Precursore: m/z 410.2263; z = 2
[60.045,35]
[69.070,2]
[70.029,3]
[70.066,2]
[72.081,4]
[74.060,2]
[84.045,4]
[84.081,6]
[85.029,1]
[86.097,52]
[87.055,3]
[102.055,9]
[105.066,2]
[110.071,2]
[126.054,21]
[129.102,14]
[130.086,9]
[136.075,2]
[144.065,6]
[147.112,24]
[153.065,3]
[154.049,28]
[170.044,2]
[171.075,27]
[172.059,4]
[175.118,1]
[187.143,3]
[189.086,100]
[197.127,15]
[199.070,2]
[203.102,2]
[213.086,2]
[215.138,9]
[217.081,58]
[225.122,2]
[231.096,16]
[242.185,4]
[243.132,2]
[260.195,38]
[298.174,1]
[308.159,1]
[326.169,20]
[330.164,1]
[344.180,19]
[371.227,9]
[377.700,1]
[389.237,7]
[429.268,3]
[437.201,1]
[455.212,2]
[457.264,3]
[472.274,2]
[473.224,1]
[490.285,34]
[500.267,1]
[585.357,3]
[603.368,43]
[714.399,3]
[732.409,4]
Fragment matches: 147.11 = y1, 260.20 = y2, 389.24 = y3, 490.29 = y4, 603.37 = y5, 732.41 = y6, 217.08 = b2, 330.16 = b3, 129.10 = y1-H2O, 130.09 = y1-NH3, 242.19 = y2-H2O, 371.23 = y3-H2O, 472.27 = y4-H2O, 585.36 = y5-H2O, 714.40 = y6-H2O, 199.07 = b2-H2O, 60.05 = a1, 189.09 = a2, 187.14 = int(IT-CO), 197.13 = int(IT-H2O), 203.10 = int(TE-CO), 213.09 = int(TE-H2O), 215.14 = int(IT), 225.12 = int(EI-H2O), 231.10 = int(TE), 243.13 = int(EI), 326.17 = int(EIT-H2O), 344.18 = int(EIT), 457.26 = int(ITEI), 473.22 = int(EITE), 74.06 = imm T, 84.05 = imm E-H2O, 84.08 = imm K-NH3, 86.10 = imm L/I, 102.06 = imm E
Ranked matches:
1. SEITEIK (very strong)
Modified residues: none | Formula: C35H62N8O14 | Calculated mass: 818.4385 Da | Observed mass: 818.438 Da | Residues whose order the peaks leave open: none

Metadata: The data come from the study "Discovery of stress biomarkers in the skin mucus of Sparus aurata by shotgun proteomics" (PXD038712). The sample was obtained from Sparus aurata. Sample details: material: skin mucus; treatment: hypoxia. The protein sample was treated with trypsin for digestion. Which instrument? Q Exactive.